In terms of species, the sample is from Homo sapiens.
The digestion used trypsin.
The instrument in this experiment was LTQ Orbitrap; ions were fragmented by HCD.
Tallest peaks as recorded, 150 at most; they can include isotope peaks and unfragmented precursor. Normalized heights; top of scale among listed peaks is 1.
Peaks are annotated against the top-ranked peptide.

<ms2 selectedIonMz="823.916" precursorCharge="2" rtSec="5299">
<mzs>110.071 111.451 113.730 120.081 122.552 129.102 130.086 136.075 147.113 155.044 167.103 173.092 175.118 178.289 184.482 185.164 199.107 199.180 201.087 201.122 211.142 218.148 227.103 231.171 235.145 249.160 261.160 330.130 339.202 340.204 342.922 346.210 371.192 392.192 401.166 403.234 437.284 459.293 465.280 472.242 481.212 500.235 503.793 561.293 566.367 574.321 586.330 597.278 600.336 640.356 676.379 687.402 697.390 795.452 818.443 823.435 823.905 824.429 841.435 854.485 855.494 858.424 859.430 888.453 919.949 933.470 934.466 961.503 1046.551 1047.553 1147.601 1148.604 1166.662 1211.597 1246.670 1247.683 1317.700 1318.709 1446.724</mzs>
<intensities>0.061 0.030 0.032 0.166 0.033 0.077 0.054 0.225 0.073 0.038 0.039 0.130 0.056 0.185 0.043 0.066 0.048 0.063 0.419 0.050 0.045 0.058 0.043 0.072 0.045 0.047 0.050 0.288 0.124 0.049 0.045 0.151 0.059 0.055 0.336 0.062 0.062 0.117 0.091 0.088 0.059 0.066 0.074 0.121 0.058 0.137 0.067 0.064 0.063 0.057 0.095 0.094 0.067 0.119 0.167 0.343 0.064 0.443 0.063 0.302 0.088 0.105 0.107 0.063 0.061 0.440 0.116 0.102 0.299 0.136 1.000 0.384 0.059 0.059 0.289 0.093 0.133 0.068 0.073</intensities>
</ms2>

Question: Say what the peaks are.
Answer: 147.113 (y1), 218.148 (y2), 346.210 (y4), 459.293 (y5), 574.321 (y6), 687.402 (y7), 818.443 (y8), 933.470 (y9), 1046.551 (y10), 1147.601 (y11), 1246.670 (y12), 1317.700 (y13), 201.087 (b2), 330.130 (b3), 401.166 (b4), 500.235 (b5), 129.102 (y1-H2O), 130.086 (y1-NH3), 201.122 (y2-NH3), 173.092 (a2), 472.242 (a5), 934.466 (y9 13C), 1047.553 (y10 13C), 1148.604 (y11 13C), 1247.683 (y12 13C), 1318.709 (y13 13C)

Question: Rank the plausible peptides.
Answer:
1. AEEAVTLDMLDLGAAK - secure

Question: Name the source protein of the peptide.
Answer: ATP synthase F(1) complex subunit delta, mitochondrial (ATP5F1D, P30049), residues 116 to 131.